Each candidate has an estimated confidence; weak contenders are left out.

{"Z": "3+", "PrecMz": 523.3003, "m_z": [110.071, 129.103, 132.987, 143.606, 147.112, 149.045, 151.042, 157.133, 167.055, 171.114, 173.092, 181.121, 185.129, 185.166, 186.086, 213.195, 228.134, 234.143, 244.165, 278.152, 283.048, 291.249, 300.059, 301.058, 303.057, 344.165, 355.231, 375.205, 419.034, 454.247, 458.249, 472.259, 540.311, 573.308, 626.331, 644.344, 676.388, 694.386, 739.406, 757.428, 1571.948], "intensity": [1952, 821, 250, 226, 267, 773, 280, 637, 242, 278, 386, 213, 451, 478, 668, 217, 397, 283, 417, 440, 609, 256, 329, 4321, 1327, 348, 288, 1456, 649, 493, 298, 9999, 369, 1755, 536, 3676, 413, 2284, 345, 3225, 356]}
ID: QLLNAATVIATPPMK 0.99
Mods: none
Chemical formula: C70H122N18O20S
Calculated monoisotopic mass: 1566.8803 Da
Precursor error: -0.8 ppm
Explained intensity: 66%
Cleavages seen: 9 of 14
Protein's organism: Nitrososphaera viennensis
Residues the ladder does not order: Q1-L3, N4-A5, A6-V8
Ion assignments: 129.103: y1-H2O+; 147.112: y1+; 157.133: internal-IA-CO; 173.092: internal-AT; 185.129: internal-IA; 186.086: internal-NA; 228.134: internal-LN; 278.152: y2+; 355.231: b3+; 375.205: y3+; 454.247: y4-H2O+; 472.259: y4+; 540.311: b5+; 573.308: y5+; 626.331: y6-H2O+; 644.344: y6+; 694.386: b7-H2O+; 739.406: y7-H2O+; 757.428: y7+

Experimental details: This sample is of Nitrososphaera viennensis EN76 origin. Recorded for this sample: strain: EN76; material: cells; treatment: copper limitation (TETA chelator); time: 13 days; extract: TRIzol protein extract. The digest was prepared with trypsin. Acquisition instrument: Q Exactive Plus. These are deconvoluted peaks, so an ion of higher charge, the precursor included, can appear at its 1+ m/z.